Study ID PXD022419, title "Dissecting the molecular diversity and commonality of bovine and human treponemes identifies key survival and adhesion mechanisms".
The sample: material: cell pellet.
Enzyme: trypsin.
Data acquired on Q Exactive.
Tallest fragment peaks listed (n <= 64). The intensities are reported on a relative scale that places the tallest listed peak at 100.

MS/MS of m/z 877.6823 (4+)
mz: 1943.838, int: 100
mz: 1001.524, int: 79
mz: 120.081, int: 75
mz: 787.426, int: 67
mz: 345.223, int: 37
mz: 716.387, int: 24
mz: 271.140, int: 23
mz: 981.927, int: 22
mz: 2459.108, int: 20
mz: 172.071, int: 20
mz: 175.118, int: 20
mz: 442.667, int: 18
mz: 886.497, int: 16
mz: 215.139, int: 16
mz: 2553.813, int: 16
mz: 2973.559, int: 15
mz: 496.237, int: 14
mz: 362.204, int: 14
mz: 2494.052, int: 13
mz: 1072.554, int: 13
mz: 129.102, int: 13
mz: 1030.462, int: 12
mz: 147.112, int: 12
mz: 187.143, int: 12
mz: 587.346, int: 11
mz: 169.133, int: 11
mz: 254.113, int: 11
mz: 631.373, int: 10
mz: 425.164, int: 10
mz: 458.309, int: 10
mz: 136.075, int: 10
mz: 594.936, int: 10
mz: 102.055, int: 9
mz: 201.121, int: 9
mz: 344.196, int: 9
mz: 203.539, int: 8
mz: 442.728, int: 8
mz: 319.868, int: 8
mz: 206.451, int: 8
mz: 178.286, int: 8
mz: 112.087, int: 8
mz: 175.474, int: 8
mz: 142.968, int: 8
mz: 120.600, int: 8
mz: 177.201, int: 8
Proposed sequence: NGVTTVFDHHASYGETTGSLFTLADVAEELGLR [0.90]
Modified residues: none | Chemical formula: C154H235N41O53 | Theoretical neutral mass: 3506.6954 Da | Matched intensity: 70% | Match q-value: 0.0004 | Protein match: Selenium metabolism protein SsnA (HMPREF9195_02063, A0AA87NQC9) | Observed mass: 3506.700 Da | Order not shown by the fragments: N1-G2, T4-G14, E15-L23, G31-L32
Peaks accounted for: 175.118 -> y1, 345.223 -> y3, 458.309 -> y4, 587.346 -> y5, 716.387 -> y6, 787.426 -> y7, 886.497 -> y8, 1001.524 -> y9, 1072.554 -> y10, 172.071 -> b2, 271.140 -> b3, 496.237 -> b14+++, 254.113 -> b3-NH3, 1943.838 -> b19-H2O, 187.143 -> int(TL-CO), 201.121 -> int(VT), 215.139 -> int(TL), 344.196 -> int(LFT-H2O), 362.204 -> int(LFT), 102.055 -> Imm-E, 112.087 -> Imm-R-NH3, 120.081 -> Imm-F, 136.075 -> Imm-Y